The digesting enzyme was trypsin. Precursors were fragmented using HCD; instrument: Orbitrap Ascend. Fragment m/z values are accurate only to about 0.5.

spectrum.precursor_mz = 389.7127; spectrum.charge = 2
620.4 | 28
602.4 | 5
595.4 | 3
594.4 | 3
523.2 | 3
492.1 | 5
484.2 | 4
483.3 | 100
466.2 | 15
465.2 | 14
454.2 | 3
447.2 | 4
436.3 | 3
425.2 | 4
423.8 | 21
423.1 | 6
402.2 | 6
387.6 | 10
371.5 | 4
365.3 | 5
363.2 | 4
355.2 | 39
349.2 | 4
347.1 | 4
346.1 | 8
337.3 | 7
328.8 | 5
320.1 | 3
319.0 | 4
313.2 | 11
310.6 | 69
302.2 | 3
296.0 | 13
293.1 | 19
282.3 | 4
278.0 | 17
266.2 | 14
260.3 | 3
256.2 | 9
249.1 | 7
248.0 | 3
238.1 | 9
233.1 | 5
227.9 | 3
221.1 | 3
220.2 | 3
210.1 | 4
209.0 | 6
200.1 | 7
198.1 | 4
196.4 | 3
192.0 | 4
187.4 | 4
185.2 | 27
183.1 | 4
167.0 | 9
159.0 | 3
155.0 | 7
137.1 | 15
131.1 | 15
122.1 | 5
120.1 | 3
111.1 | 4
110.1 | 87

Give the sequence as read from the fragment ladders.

The 2+ precursor at m/z 389.7127 corresponds to a neutral mass of 777.411 Da.

y series | from C-terminus | start H2O + H+ (19.018):
y? 185.2: +166.2 = an unread stretch
y? 256.2: +71.0 = A
y? 355.2: +99.0 = V
y? 483.3: +128.1 = K/Q
y? 620.4: +137.1 = H
Last y ion to whole peptide (MH+): 158.0 = a gap that could be A + S, or G + T

b ions, from the N-terminus, starting at a proton (1.007):
b2 159.0: +158.0 = a gap that could be A + S, or G + T
b3 296.0: +137.0 = H
b5 523.2: +227.2 = a gap that could be A + R, or K/Q + V, or L/I + N
b6 594.4: +71.2 = A
Final b -> MH+ less water: 166.0 = an unread stretch

These steps get as far as {158.0}H(K/Q)VA{166.2}, leaving the gaps open.

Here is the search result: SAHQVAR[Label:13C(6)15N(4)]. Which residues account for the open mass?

Gap 158.0 -> SA (158.069)
Gap 166.2 -> R[Label:13C(6)15N(4)] (166.109)
Peptide mass: 777.412 Da (calculated).

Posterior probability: 0.99
Explained peaks: 483.3 (y4), 110.1 (H immonium), 310.6 (y5^2), 355.2 (y3), 620.4 (y5), 185.2 (y1), 131.1 (a2), 466.2 (y4-NH3), 296.0 (b3), 256.2 (y2), 238.1 (y2-H2O), 484.2 (y4+i), 523.2 (b5), 159.0 (b2), 594.4 (b6)